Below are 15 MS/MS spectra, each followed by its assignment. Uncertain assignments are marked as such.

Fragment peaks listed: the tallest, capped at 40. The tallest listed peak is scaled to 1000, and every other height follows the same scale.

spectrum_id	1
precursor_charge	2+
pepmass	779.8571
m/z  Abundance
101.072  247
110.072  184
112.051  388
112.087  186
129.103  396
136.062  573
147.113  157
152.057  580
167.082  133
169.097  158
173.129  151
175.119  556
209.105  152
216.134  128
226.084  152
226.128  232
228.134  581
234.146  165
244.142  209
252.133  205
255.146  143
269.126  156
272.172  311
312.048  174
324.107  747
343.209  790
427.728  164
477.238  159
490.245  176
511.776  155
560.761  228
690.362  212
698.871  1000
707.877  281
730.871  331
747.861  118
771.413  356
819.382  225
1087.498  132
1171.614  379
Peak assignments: 175.119 -> y1 +R | 324.107 -> b2 +RS[Phospho] | 819.382 -> b7 | 244.142 -> y2-H2O | 1171.614 -> y11-CH4SO | 226.128 -> b2-H3PO4 | 730.871 -> prec-H3PO4(2+) | 747.861 -> prec-CH4SO(2+) | 112.087 -> immonium R-NH3
Call: RS[Phospho]PPSTIYM[Oxidation]PASR [85%] or something unlisted [15%]
Monoisotopic mass: 1557.7011 Da
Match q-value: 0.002
Measured neutral mass: 1557.700 Da

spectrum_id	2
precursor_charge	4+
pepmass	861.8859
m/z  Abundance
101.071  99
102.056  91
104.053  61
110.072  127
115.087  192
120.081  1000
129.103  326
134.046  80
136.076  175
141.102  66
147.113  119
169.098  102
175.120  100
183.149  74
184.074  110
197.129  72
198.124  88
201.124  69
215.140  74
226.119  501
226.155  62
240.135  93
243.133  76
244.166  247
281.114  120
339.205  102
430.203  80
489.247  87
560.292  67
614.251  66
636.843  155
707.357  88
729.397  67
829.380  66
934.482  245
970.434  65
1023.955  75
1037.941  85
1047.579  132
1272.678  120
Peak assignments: 147.113 -> y1 +K | 244.166 -> y2 +P | 489.247 -> y5 +GGM | 560.292 -> y6 +A | 707.357 -> y7 +F | 934.482 -> y10 +GGL | 1272.678 -> y13 +PQL | 636.843 -> y13(2+) | 430.203 -> b4 | 129.103 -> y1-H2O | 226.155 -> y2-H2O | 614.251 -> b6-H3PO4 | 1037.941 -> b21-H3PO4(2+) | 141.102 -> internal AP-CO | 169.098 -> internal AP | 198.124 -> internal PQ-CO | 226.119 -> internal PQ | 240.135 -> internal AAP | 339.205 -> internal PQL | 101.071 -> immonium Q | 102.056 -> immonium E | 104.053 -> immonium M | 120.081 -> immonium F
Call: ARSDS[Phospho]DVADRNQGGSTGM[Oxidation]EAAPQLGGLFAGGMPK [65%] or ARSDSDVADRNQGGS[Phospho]TGM[Oxidation]EAAPQLGGLFAGGMPK [10%] or ARS[Phospho]DSDVADRNQGGSTGM[Oxidation]EAAPQLGGLFAGGMPK [5%] or ARSDSDVADRNQGGST[Phospho]GM[Oxidation]EAAPQLGGLFAGGMPK [5%]
The site of the modification is ambiguous.
Measured neutral mass: 3443.514 Da

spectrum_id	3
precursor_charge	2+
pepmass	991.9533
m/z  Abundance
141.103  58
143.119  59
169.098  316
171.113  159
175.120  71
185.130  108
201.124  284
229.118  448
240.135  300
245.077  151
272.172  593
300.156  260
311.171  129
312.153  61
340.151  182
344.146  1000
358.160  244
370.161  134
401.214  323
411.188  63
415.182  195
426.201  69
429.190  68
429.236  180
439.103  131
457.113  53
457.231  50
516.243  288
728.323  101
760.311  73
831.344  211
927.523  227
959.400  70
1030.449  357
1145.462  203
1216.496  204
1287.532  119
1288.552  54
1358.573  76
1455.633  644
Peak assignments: 175.120 -> y1 +R | 272.172 -> y2 +P | 401.214 -> y3 +E | 516.243 -> y4 +D | 760.311 -> y6 +ED | 831.344 -> y7 +A | 959.400 -> y8 +Q | 1030.449 -> y9 +A | 1145.462 -> y10 +D | 1216.496 -> y11 +A | 1287.532 -> y12 +A | 1358.573 -> y13 +A | 1455.633 -> y14 +P | 728.323 -> y14(2+) | 229.118 -> b2 +VE | 344.146 -> b3 +D | 457.231 -> b4 +I | 201.124 -> a2 | 429.236 -> a4 | 141.103 -> internal AP-CO | 169.098 -> internal AP | 185.130 -> internal IA | 240.135 -> internal APA | 245.077 -> internal ED | 300.156 -> internal DIA | 311.171 -> internal APAA | 340.151 -> internal EDI-H2O | 358.160 -> internal EDI | 426.201 -> internal PAAAD
Call: VEDIAPAAADAQAEDDEPR [99%]
Monoisotopic mass: 1981.8865 Da
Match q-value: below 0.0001
Measured neutral mass: 1981.892 Da

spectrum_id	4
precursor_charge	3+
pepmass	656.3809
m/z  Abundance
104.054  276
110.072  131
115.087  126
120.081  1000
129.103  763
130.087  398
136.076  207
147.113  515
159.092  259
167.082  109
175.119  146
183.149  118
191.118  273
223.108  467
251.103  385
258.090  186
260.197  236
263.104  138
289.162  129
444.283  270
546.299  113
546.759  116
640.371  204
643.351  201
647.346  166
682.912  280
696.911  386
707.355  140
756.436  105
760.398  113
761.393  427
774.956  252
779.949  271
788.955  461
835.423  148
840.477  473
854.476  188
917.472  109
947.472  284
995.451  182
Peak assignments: 147.113 -> y1 +K | 260.197 -> y2 +L | 640.371 -> b11(2+) | 696.911 -> b12(2+) +L | 788.955 -> b14(2+) +PS | 854.476 -> b15(2+) +M | 129.103 -> y1-H2O | 130.087 -> y1-NH3 | 779.949 -> b14-H2O(2+) | 104.054 -> immonium M | 120.081 -> immonium F
Call: IVRPRPPQFTSLPSMLK [90%]
Monoisotopic mass: 1966.1186 Da
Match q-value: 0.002
Measured neutral mass: 1966.121 Da

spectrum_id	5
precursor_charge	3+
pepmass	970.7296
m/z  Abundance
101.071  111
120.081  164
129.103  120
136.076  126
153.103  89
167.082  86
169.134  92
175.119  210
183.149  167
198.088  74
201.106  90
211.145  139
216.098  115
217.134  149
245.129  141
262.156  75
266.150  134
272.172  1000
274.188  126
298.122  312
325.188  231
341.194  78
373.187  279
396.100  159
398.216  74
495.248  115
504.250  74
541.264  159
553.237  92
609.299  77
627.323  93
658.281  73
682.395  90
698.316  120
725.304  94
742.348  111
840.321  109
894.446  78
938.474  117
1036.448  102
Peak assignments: 175.119 -> y1 +R | 272.172 -> y2 +P | 725.304 -> y6 | 840.321 -> y7 +D | 1036.448 -> y9 +PV | 341.194 -> y3-H3PO4 | 627.323 -> y6-H3PO4 | 742.348 -> y7-H3PO4 | 938.474 -> y9-H3PO4 | 553.237 -> y10-H3PO4(2+) | 298.122 -> b3-H2O | 183.149 -> internal PL-CO | 198.088 -> internal NT-H2O | 211.145 -> internal PL | 216.098 -> internal NT | 217.134 -> internal PF-CO | 245.129 -> internal PF | 325.188 -> internal PLN | 373.187 -> internal PFQ | 396.100 -> internal PMS[Phospho] | 541.264 -> internal PLNTD | 101.071 -> immonium Q | 120.081 -> immonium F
Call: MSPLNTDSSPFQSSPMS[Phospho]PVDNATS[Phospho]PR [55%] or MSPLNTDSSPFQSS[Phospho]PMSPVDNATS[Phospho]PR [10%] or MS[Phospho]PLNTDSSPFQSSPMSPVDNATS[Phospho]PR [10%] or MSPLNTDSS[Phospho]PFQSSPMSPVDNATS[Phospho]PR [5%] or something unlisted [20%]
The site of the modification is ambiguous.
Measured neutral mass: 2909.167 Da

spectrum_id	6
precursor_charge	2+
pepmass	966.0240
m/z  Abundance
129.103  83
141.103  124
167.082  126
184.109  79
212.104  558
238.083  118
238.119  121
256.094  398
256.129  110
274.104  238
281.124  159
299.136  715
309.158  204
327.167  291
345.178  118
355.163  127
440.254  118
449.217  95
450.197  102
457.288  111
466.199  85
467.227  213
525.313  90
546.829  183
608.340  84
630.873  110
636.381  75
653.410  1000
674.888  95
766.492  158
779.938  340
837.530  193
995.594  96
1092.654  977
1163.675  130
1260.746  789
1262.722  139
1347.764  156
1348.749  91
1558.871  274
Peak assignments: 457.288 -> y4 | 653.410 -> y6 +PV | 766.492 -> y7 +L | 837.530 -> y8 +A | 995.594 -> y10 +SA | 1092.654 -> y11 +P | 546.829 -> y11(2+) | 1163.675 -> y12 +A | 1260.746 -> y13 +P | 630.873 -> y13(2+) | 1347.764 -> y14 +S | 1558.871 -> y16 +PN | 779.938 -> y16(2+) | 274.104 -> b3 +EGS | 129.103 -> y1-H2O | 636.381 -> y6-NH3 | 256.094 -> b3-H2O | 355.163 -> b4-H2O | 184.109 -> internal PN-CO | 212.104 -> internal PN | 238.119 -> internal SPA-H2O | 256.129 -> internal SPA | 281.124 -> internal PNS-H2O | 299.136 -> internal PNS | 327.167 -> internal APSA | 467.227 -> internal PNSPA
Call: EGSVPNSPAPSAALPVGRPK [99%]
Monoisotopic mass: 1930.0272 Da
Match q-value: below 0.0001
Measured neutral mass: 1930.033 Da

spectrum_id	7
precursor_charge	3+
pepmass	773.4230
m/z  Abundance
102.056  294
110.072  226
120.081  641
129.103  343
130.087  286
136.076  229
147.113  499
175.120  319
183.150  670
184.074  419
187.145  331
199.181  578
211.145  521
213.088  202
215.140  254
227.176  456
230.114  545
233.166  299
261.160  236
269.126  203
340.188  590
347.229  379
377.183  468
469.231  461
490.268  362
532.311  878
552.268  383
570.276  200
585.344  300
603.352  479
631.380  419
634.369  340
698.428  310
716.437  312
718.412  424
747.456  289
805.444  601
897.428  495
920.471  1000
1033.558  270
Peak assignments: 147.113 -> y1 +K | 347.229 -> y3 +TV | 532.311 -> y5 +GQ | 631.380 -> y6 +V | 718.412 -> y7 +S | 805.444 -> y8 +S | 920.471 -> y9 +D | 1033.558 -> y10 +L | 227.176 -> b2 +LL | 603.352 -> b5 +TQF | 716.437 -> b6 +I | 129.103 -> y1-H2O | 130.087 -> y1-NH3 | 585.344 -> b5-H2O | 698.428 -> b6-H2O | 199.181 -> a2 | 183.150 -> internal IP-CO | 187.145 -> internal LT-CO | 211.145 -> internal IP | 215.140 -> internal LT | 230.114 -> internal TQ | 233.166 -> internal FI-CO | 261.160 -> internal FI | 340.188 -> internal PLE | 377.183 -> internal TQF | 469.231 -> internal PLEE | 490.268 -> internal LTQF | 570.276 -> internal PLEET | 102.056 -> immonium E | 120.081 -> immonium F
Call: LLTQFIPLEETLDSSVGQTVK [99%]
Monoisotopic mass: 2317.2417 Da
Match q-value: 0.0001
Measured neutral mass: 2317.247 Da

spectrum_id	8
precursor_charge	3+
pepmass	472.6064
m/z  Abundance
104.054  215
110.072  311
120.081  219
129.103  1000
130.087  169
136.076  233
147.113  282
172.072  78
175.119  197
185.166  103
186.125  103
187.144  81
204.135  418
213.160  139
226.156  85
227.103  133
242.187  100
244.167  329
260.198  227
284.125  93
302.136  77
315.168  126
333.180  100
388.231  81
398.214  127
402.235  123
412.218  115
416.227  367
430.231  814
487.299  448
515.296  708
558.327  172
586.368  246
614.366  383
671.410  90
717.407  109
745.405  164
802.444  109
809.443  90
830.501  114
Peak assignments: 147.113 -> y1 +K | 204.135 -> y2 +G | 333.180 -> y3 +E | 430.231 -> y4 +P | 558.327 -> y5 +K | 671.410 -> y6 +L | 416.227 -> b4 | 515.296 -> b5 +V | 614.366 -> b6 +V | 745.405 -> b7 +M | 129.103 -> y1-H2O | 130.087 -> y1-NH3 | 186.125 -> y2-H2O | 315.168 -> y3-H2O | 412.218 -> y4-H2O | 398.214 -> b4-H2O | 388.231 -> a4 | 487.299 -> a5 | 586.368 -> a6 | 717.407 -> a7 | 226.156 -> internal KP | 227.103 -> internal PE | 242.187 -> internal LK | 284.125 -> internal PEG | 104.054 -> immonium M
Call: RATSVVMLKPEGK [99%]
Monoisotopic mass: 1414.7966 Da
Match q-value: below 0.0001
Measured neutral mass: 1414.797 Da

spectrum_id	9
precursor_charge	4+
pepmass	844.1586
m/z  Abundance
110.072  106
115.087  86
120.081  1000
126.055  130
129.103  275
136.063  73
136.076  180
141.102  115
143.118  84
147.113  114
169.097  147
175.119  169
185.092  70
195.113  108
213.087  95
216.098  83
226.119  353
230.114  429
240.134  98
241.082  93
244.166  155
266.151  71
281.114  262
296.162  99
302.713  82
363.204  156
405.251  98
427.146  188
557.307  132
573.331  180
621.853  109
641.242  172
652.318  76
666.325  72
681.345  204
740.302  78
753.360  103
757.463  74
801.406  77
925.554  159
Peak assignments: 175.119 -> y1 +R | 681.345 -> y7 | 169.097 -> b2 +AP | 266.151 -> b3 +P | 363.204 -> b4 +P | 925.554 -> b10 | 141.102 -> a2 | 216.098 -> internal GAS | 226.119 -> internal PGA | 296.162 -> internal PPT | 405.251 -> internal PPPL | 652.318 -> internal PPTPQM | 110.072 -> immonium H
Call: APPPPLPALAPPTPQMPPPPVS[Phospho]PPTS[Phospho]PGASHGR [60%] or APPPPLPALAPPT[Phospho]PQMPPPPVSPPTS[Phospho]PGASHGR [10%] or APPPPLPALAPPT[Phospho]PQMPPPPVS[Phospho]PPTSPGASHGR [5%] or APPPPLPALAPPTPQMPPPPVS[Phospho]PPT[Phospho]SPGASHGR [5%] or something unlisted [20%]
The site of the modification is ambiguous.
Measured neutral mass: 3372.605 Da

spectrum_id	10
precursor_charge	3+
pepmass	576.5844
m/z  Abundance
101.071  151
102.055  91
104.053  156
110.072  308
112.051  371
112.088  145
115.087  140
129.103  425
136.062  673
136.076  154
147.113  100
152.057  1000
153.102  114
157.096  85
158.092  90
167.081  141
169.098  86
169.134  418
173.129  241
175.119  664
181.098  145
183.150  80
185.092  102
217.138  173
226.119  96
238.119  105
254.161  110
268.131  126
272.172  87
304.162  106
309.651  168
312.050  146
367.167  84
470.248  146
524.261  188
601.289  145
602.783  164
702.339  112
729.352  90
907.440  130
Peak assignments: 175.119 -> y1 +R | 470.248 -> y4 +TGH | 601.289 -> y5 +M | 702.339 -> y6 +T | 254.161 -> b2 +RP | 158.092 -> y1-NH3 | 101.071 -> immonium Q | 104.053 -> immonium M | 110.072 -> immonium H | 112.088 -> immonium R-NH3
Call: RPSTSAS[Phospho]QMTMTGHR [25%] or RPS[Phospho]TSASQMTMTGHR [25%] or RPSTS[Phospho]ASQMTMTGHR [20%] or RPST[Phospho]SASQMTMTGHR [15%]
The site of the modification is ambiguous.
Measured neutral mass: 1726.731 Da

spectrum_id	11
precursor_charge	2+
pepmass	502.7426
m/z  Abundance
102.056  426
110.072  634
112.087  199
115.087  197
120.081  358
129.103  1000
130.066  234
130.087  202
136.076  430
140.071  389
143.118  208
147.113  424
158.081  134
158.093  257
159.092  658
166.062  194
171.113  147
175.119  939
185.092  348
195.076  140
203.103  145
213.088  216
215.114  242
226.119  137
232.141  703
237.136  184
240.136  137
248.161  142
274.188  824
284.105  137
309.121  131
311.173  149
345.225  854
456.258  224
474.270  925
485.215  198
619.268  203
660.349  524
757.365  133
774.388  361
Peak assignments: 175.119 -> y1 +R | 232.141 -> y2 +G | 345.225 -> y3 +I | 474.270 -> y4 +E | 660.349 -> y5 +W | 774.388 -> y6 +N | 158.093 -> y1-NH3 | 215.114 -> y2-NH3 | 456.258 -> y4-H2O | 757.365 -> y6-NH3 | 213.088 -> b2-H2O | 102.056 -> a1 | 203.103 -> a2 | 143.118 -> internal IG-CO | 171.113 -> internal IG | 112.087 -> immonium R-NH3 | 159.092 -> immonium W
Call: ETNWEIGR [99%]
Monoisotopic mass: 1003.4723 Da
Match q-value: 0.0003
Measured neutral mass: 1003.471 Da

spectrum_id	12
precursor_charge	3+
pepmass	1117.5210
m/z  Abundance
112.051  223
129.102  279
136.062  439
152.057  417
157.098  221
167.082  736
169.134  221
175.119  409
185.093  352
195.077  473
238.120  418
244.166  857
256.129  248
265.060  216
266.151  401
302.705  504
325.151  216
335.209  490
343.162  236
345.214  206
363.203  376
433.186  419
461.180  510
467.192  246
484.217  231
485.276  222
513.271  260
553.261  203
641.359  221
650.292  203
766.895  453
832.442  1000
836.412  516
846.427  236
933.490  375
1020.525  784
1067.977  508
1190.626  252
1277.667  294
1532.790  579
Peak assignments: 244.166 -> y2 +PK | 345.214 -> y3 +T | 832.442 -> y8 | 933.490 -> y9 +T | 1020.525 -> y10 +S | 1190.626 -> y12 +GL | 1277.667 -> y13 +S | 1532.790 -> y16 +PSA | 766.895 -> y16(2+) | 129.102 -> y1-H2O | 238.120 -> internal PSA-H2O | 256.129 -> internal PSA | 343.162 -> internal PSAS | 461.180 -> internal PS[Phospho]PV | 484.217 -> internal PNGSGA | 513.271 -> internal PSASGL
Call: LSSAAGEMQPNGSGAPS[Phospho]PVPSASGLSTPTSTTTPK [35%] or LSSAAGEMQPNGS[Phospho]GAPSPVPSASGLSTPTSTTTPK [10%] or LSS[Phospho]AAGEMQPNGSGAPSPVPSASGLSTPTSTTTPK [5%] or LS[Phospho]SAAGEMQPNGSGAPSPVPSASGLSTPTSTTTPK [5%] or something unlisted [45%]
The site of the modification is ambiguous.
Measured neutral mass: 3349.541 Da

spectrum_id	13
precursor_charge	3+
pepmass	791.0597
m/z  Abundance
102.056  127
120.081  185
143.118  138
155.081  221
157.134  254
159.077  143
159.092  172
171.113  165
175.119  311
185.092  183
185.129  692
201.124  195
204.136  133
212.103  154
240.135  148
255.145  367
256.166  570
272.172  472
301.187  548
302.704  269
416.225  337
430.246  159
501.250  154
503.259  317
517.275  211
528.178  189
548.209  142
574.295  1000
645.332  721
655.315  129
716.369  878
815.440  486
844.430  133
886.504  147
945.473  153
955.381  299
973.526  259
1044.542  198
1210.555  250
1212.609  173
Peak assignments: 175.119 -> y1 +R | 272.172 -> y2 +P | 430.246 -> y4 +GT | 517.275 -> y5 +S | 574.295 -> y6 +G | 645.332 -> y7 +A | 716.369 -> y8 +A | 815.440 -> y9 +V | 1044.542 -> y12 +ASA | 185.129 -> b2 +AL | 256.166 -> b3 +A | 255.145 -> y2-NH3 | 1210.555 -> b13-H2O | 157.134 -> a2 | 143.118 -> internal VA-CO | 159.077 -> internal AS | 171.113 -> internal VA | 185.092 -> internal PS | 548.209 -> internal PS[Phospho]PSV
Call: ALAPPSPS[Phospho]PSVGSVASAVAAGSGTPR [35%] or ALAPPS[Phospho]PSPSVGSVASAVAAGSGTPR [35%] or ALAPPSPSPS[Phospho]VGSVASAVAAGSGTPR [15%] or ALAPPSPSPSVGS[Phospho]VASAVAAGSGTPR [5%]
The site of the modification is ambiguous.
Measured neutral mass: 2370.157 Da

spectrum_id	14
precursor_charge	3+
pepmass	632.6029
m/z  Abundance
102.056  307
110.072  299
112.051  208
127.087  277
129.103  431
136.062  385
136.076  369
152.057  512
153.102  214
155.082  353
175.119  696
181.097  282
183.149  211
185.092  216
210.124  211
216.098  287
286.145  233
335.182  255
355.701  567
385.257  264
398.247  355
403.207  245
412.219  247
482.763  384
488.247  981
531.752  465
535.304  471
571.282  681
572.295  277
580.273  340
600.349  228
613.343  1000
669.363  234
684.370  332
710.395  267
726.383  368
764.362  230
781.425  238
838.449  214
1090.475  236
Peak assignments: 175.119 -> y1 +R | 488.247 -> y4 +PSE | 216.098 -> b2 +NT | 571.282 -> y5-H3PO4 | 286.145 -> y5-H3PO4(2+) | 684.370 -> y6-H3PO4 | 781.425 -> y7-H3PO4 | 838.449 -> y8-H3PO4 | 102.056 -> immonium E | 110.072 -> immonium H
Call: NTLHS[Phospho]PTEGPLT[Phospho]PSER [75%] or NTLHSPT[Phospho]EGPLT[Phospho]PSER [15%]
The site of the modification is ambiguous.
Measured neutral mass: 1894.787 Da

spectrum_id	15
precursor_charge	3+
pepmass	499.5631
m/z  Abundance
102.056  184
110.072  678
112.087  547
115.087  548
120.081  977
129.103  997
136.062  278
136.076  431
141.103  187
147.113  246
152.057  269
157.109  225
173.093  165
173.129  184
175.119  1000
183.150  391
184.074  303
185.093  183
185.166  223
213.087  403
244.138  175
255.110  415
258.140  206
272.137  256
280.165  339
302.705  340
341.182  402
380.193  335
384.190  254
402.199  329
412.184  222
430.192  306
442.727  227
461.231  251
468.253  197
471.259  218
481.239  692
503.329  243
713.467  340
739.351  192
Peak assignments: 175.119 -> y1 +R | 272.137 -> b2 +DR | 442.727 -> b7(2+) | 157.109 -> y1-H2O | 258.140 -> y4-H3PO4(2+) | 255.110 -> b2-NH3 | 244.138 -> a2 | 112.087 -> immonium R-NH3 | 120.081 -> immonium F
Call: DRPPFRDDRS[Phospho]R [90%]
Monoisotopic mass: 1495.6681 Da
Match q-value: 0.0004
Measured neutral mass: 1495.667 Da

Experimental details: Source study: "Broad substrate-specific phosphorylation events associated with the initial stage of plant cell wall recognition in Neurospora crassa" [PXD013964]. Species: Neurospora crassa. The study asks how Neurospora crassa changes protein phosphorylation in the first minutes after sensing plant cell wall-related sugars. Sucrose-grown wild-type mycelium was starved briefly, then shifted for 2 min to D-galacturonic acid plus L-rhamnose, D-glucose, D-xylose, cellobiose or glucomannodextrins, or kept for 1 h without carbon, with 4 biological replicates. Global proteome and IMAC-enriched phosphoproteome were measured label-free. The digesting enzyme was trypsin. Measured on Q Exactive.